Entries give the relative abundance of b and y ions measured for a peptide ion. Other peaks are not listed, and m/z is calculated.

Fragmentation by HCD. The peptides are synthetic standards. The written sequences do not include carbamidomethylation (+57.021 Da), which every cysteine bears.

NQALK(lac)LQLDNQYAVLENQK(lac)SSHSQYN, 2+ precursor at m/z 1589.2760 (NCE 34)
<243.109, 711> "b2"
<314.146, 1000> "b3"
<427.230, 597> "b4"
<627.346, 385> "b5"
<648.274, 216> "y5"

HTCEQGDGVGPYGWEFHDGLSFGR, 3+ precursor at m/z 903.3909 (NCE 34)
<175.119, 351> "y1"
<232.140, 428> "y2"
<239.114, 462> "b2"
<379.209, 109> "y3"
<399.145, 86> "b3"
<444.720, 283> "y8(2+)"
<466.241, 319> "y4"
<518.254, 145> "y9(2+)"
<521.206, 47> "b10(2+)"
<528.187, 169> "b4"
<579.325, 57> "y5"
<582.775, 53> "y10(2+)"
<636.346, 1000> "y6"
<656.246, 126> "b5"
<675.815, 124> "y11(2+)"
<704.326, 202> "y12(2+)"
<713.267, 61> "b6"
<751.373, 708> "y7"
<828.294, 239> "b7"
<834.384, 186> "y14(2+)"
<862.894, 374> "y15(2+)"
<885.316, 298> "b8"
<888.432, 683> "y8"
<912.429, 50> "y16(2+)"
<940.939, 118> "y17(2+)"
<984.384, 448> "b9"
<1026.964, 75> "y19(2+)"
<1035.501, 712> "y9"
<1041.405, 476> "b10"
<1138.458, 53> "b11"
<1164.543, 635> "y10"
<1235.530, 79> "y22(2+)"
<1301.521, 102> "b12"
<1350.623, 209> "y11"
<1358.543, 128> "b13"
<1407.644, 449> "y12"
<1570.707, 121> "y13"
<1667.760, 111> "y14"
<1673.665, 62> "b15"
<1724.782, 137> "y15"

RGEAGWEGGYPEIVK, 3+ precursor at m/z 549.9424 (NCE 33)
<147.113, 99> "y1"
<214.130, 10> "b2"
<236.119, 8> "b5(2+)"
<246.181, 103> "y2"
<293.184, 127> "y5(2+)"
<329.159, 86> "b6(2+)"
<343.172, 75> "b3"
<359.265, 119> "y3"
<374.716, 34> "y6(2+)"
<393.680, 32> "b7(2+)"
<414.210, 144> "b4"
<422.191, 23> "b8(2+)"
<450.702, 14> "b9(2+)"
<471.231, 1000> "b5"
<488.308, 47> "y4"
<585.361, 894> "y5"
<589.298, 58> "y10(2+)"
<657.310, 809> "b6"
<748.424, 100> "y6"
<786.353, 181> "b7"
<805.445, 160> "y7"
<843.374, 51> "b8"
<862.467, 704> "y8"
<900.396, 238> "b9"
<991.509, 134> "y9"
<1063.459, 42> "b10"
<1289.555, 17> "b12"

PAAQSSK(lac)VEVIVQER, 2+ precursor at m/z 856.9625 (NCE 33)
<169.097, 460> "b2"
<175.119, 1000> "y1"
<240.134, 498> "b3"
<304.162, 88> "y2"
<368.193, 221> "b4"
<432.220, 203> "y3"
<455.225, 117> "b5"
<531.289, 178> "y4"
<542.257, 104> "b6"
<644.373, 327> "y5"
<743.441, 199> "y6"
<872.484, 549> "y7"
<971.552, 514> "y8"
<1171.668, 277> "y9"
<1258.700, 488> "y10"
<1281.705, 369> "b12"
<1345.732, 755> "y11"
<1409.763, 131> "b13"
<1473.791, 217> "y12"
<1544.828, 185> "y13"

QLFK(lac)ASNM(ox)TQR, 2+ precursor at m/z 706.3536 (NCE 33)
<175.119, 221> "y1"
<242.150, 240> "b2"
<303.178, 61> "y2"
<389.218, 278> "b3"
<404.225, 80> "y3"
<412.190, 63> "y7(2+)"
<512.248, 64> "y8(2+)"
<551.261, 51> "y4"
<665.304, 96> "y5"
<752.336, 479> "y6"
<823.373, 1000> "y7"
<1023.489, 336> "y8"
<1170.557, 446> "y9"

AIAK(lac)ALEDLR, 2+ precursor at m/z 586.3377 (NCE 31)
<175.119, 819> "y1"
<185.128, 595> "b2"
<256.166, 134> "b3"
<288.203, 1000> "y2"
<403.230, 104> "y3"
<456.282, 110> "b4"
<458.759, 61> "y7(2+)"
<494.277, 34> "y8(2+)"
<527.319, 32> "b5"
<532.273, 172> "y4"
<640.403, 6> "b6"
<645.357, 256> "y5"
<716.394, 797> "y6"
<769.445, 27> "b7"
<884.472, 32> "b8"
<916.510, 283> "y7"
<987.547, 523> "y8"
<997.556, 11> "b9"
<1100.631, 12> "y9"

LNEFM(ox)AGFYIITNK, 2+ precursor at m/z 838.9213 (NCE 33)
<147.113, 269> "y1"
<228.134, 903> "b2"
<261.156, 440> "y2"
<357.177, 526> "b3"
<362.203, 1000> "y3"
<475.287, 714> "y4"
<504.245, 122> "b4"
<588.372, 269> "y5"
<651.281, 114> "b5"
<751.435, 297> "y6"
<782.379, 52> "y13(2+)"
<898.503, 169> "y7"
<955.525, 594> "y8"
<1026.562, 606> "y9"
<1173.597, 268> "y10"
<1320.666, 157> "y11"
<1449.708, 48> "y12"

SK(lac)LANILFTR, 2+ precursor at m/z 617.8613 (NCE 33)
<175.119, 332> "y1"
<276.167, 53> "y2"
<288.155, 588> "b2"
<401.239, 175> "b3"
<423.235, 120> "y3"
<472.277, 23> "b4"
<480.282, 26> "b8(2+)"
<536.319, 181> "y4"
<649.403, 96> "y5"
<699.404, 33> "b6"
<763.446, 302> "y6"
<834.483, 746> "y7"
<947.567, 1000> "y8"

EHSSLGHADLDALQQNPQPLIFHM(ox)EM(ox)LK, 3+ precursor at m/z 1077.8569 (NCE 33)
<147.113, 201> "y1"
<267.109, 531> "b2"
<277.632, 96> "b5(2+)"
<354.141, 305> "b3"
<467.704, 108> "b9(2+)"
<554.257, 117> "b5"
<581.760, 546> "b11(2+)"
<617.278, 1000> "b12(2+)"
<645.833, 426> "y10(2+)"
<673.820, 163> "b13(2+)"
<683.310, 214> "y5"
<737.850, 464> "b14(2+)"
<748.337, 278> "b7"
<758.389, 326> "y12(2+)"
<801.879, 210> "b15(2+)"
<819.374, 232> "b8"
<820.369, 289> "y6"
<907.427, 264> "b17(2+)"
<967.438, 461> "y7"
<1047.485, 283> "b10"
<1080.522, 221> "y8"
<1162.512, 283> "b11"
<1233.549, 512> "b12"
<1290.658, 998> "y10"
<1346.634, 655> "b13"
<1474.692, 422> "b14"
<1515.770, 274> "y12"
<1716.794, 158> "b16"

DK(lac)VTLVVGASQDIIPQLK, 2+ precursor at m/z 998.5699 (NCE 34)
<147.113, 63> "y1"
<260.197, 87> "y2"
<316.150, 375> "b2"
<388.255, 28> "y3"
<415.219, 181> "b3"
<485.308, 1000> "y4"
<516.266, 108> "b4"
<585.330, 8> "y11(2+)"
<598.392, 108> "y5"
<629.350, 107> "b5"
<643.335, 17> "b12(2+)"
<711.476, 32> "y6"
<728.419, 104> "b6"
<756.419, 57> "b14(2+)"
<826.503, 25> "y7"
<827.487, 41> "b7"
<884.509, 14> "b8"
<954.562, 20> "y8"
<955.546, 27> "b9"
<1041.594, 51> "y9"
<1042.578, 26> "b10"
<1112.631, 65> "y10"
<1169.652, 222> "y11"
<1170.636, 119> "b11"
<1268.721, 191> "y12"
<1367.789, 88> "y13"
<1480.873, 28> "y14"
<1581.921, 49> "y15"

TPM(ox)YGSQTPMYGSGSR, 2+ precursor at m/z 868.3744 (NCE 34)
<175.119, 342> "y1"
<199.108, 156> "b2"
<319.172, 51> "y3"
<346.143, 114> "b3"
<406.204, 48> "y4"
<463.226, 223> "y5"
<509.206, 52> "b4"
<626.289, 141> "y6"
<757.330, 86> "y7"
<817.851, 99> "y15(2+)"
<854.383, 1000> "y8"
<955.430, 377> "y9"
<1083.489, 262> "y10"
<1170.521, 299> "y11"
<1227.542, 735> "y12"
<1390.606, 543> "y13"

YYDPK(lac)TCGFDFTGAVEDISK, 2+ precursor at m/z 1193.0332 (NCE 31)
<147.113, 351> "y1"
<234.145, 1000> "y2"
<327.134, 253> "b2"
<347.229, 487> "y3"
<442.161, 744> "b3"
<462.256, 693> "y4"
<539.214, 69> "b4"
<591.288, 888> "y11(2+)"
<591.298, 888> "y5"
<690.367, 389> "y6"
<693.333, 21> "y13(2+)"
<739.330, 307> "b5"
<761.404, 217> "y7"
<818.425, 698> "y8"
<823.872, 33> "y15(2+)"
<840.377, 400> "b6"
<919.473, 566> "y9"
<1057.430, 246> "b8"
<1066.542, 514> "y10"
<1181.568, 476> "y11"
<1328.637, 214> "y12"
<1385.658, 663> "y13"
<1624.662, 36> "b13"

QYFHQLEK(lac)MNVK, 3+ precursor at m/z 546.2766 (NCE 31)
<147.113, 1000> "y1"
<180.616, 3> "y3(2+)"
<246.181, 336> "y2"
<288.632, 38> "b4(2+)"
<292.129, 98> "b2"
<346.194, 98> "y5(2+)"
<352.661, 43> "b5(2+)"
<360.224, 379> "y3"
<409.203, 13> "b6(2+)"
<410.715, 13> "y6(2+)"
<467.257, 23> "y7(2+)"
<473.725, 52> "b7(2+)"
<491.265, 684> "y4"
<531.287, 30> "y8(2+)"
<576.257, 273> "b4"
<599.816, 146> "y9(2+)"
<673.350, 138> "y10(2+)"
<691.381, 658> "y5"
<754.882, 86> "y11(2+)"
<817.399, 99> "b6"
<820.423, 544> "y6"
<933.507, 284> "y7"
<946.442, 240> "b7"
<1061.566, 115> "y8"
<1198.625, 22> "y9"
<1277.598, 12> "b9"